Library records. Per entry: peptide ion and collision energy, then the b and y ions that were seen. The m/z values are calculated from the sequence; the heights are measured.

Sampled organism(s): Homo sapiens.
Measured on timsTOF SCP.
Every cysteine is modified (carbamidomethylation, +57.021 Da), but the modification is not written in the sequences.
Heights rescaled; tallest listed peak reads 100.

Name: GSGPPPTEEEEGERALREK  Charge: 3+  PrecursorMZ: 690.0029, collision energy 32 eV
{396.188, 100} = b_5,{836.910, 49} = y_14(2+),{885.437, 93} = y_15(2+),{933.963, 53} = y_16(2+),{962.474, 68} = y_17(2+)

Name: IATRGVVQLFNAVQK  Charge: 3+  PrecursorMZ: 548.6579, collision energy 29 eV
{275.171, 58} = y_2,{349.221, 90} = b_7(2+),{374.240, 76} = y_3,{410.240, 46} = y_7(2+),{413.251, 88} = b_8(2+),
{442.277, 50} = b_4,{445.277, 30} = y_4,{469.793, 62} = b_9(2+),{499.299, 43} = b_5,{523.803, 79} = y_9(2+),
{559.320, 54} = y_5,{598.367, 36} = b_6,{697.436, 100} = b_7,{706.388, 72} = y_6,{730.423, 69} = y_13(2+),
{765.941, 58} = y_14(2+),{819.472, 57} = y_7,{825.494, 63} = b_8,{938.578, 31} = b_9,{947.531, 29} = y_8,
{1046.599, 58} = y_9,{1530.875, 6} = y_14

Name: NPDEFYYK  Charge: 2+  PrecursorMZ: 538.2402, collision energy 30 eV
{310.176, 67} = y_2,{327.130, 39} = b_3,{456.173, 55} = b_4,{473.239, 87} = y_3,{620.308, 32} = y_4,
{749.350, 74} = y_5,{766.304, 37} = b_6,{864.377, 100} = y_6,{929.368, 31} = b_7

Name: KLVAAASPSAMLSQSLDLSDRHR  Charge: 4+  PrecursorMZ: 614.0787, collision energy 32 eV
{312.178, 32} = y_2,{341.255, 36} = b_3,{449.728, 100} = y_7(2+),{468.279, 65} = y_3,{506.270, 20} = y_8(2+),
{549.786, 57} = y_9(2+),{554.366, 51} = b_6,{570.826, 4} = b_12(2+),{613.815, 43} = y_10(2+),{614.342, 63} = b_13(2+),
{641.398, 79} = b_7,{657.331, 62} = y_11(2+),{713.873, 75} = y_12(2+),{779.394, 97} = y_13(2+),{814.912, 42} = y_14(2+),
{825.483, 41} = b_9,{858.428, 49} = y_15(2+),{950.471, 48} = y_17(2+),{1442.767, 4} = b_15

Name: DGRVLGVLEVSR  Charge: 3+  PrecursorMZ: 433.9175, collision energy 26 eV
{262.151, 36} = y_2,{302.177, 39} = y_5(2+),{361.219, 63} = y_3,{428.225, 37} = b_4,{490.262, 62} = y_4,
{541.309, 31} = b_5,{598.331, 61} = b_6,{603.346, 36} = y_5,{697.399, 100} = b_7,{759.436, 24} = y_7,
{810.483, 33} = b_8,{939.526, 22} = b_9

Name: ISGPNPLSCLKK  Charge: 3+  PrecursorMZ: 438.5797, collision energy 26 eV
{201.123, 27} = b_2,{528.797, 100} = y_9(2+),{548.323, 59} = y_4,{566.293, 69} = b_6,{635.354, 48} = y_5,
{748.439, 48} = y_6

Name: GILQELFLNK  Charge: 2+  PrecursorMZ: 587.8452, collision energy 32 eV
{261.156, 6} = y_2,{374.240, 66} = y_3,{521.308, 61} = y_4,{541.298, 78} = b_5,{634.392, 48} = y_5,
{763.435, 100} = y_6,{801.451, 39} = b_7,{891.493, 48} = y_7,{1004.578, 44} = y_8

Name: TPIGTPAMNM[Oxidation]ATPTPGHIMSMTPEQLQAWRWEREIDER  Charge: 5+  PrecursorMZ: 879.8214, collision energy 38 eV
{304.162, 57} = y_2,{312.192, 54} = b_3,{369.213, 63} = b_4,{470.261, 61} = b_5,{567.314, 33} = b_6,
{638.351, 26} = b_7,{769.391, 24} = b_8,{846.398, 100} = b_17(2+),{883.434, 29} = b_9,{902.940, 49} = b_18(2+),
{1101.507, 25} = b_11,{1176.546, 38} = b_23(2+),{1202.554, 51} = b_12,{1230.590, 5} = y_19(2+),{1400.655, 5} = b_14

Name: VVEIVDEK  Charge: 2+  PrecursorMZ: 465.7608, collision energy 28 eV
{276.155, 44} = y_2,{328.187, 67} = b_3,{391.182, 100} = y_3,{490.251, 90} = y_4,{603.335, 48} = y_5,
{732.377, 91} = y_6,{831.446, 46} = y_7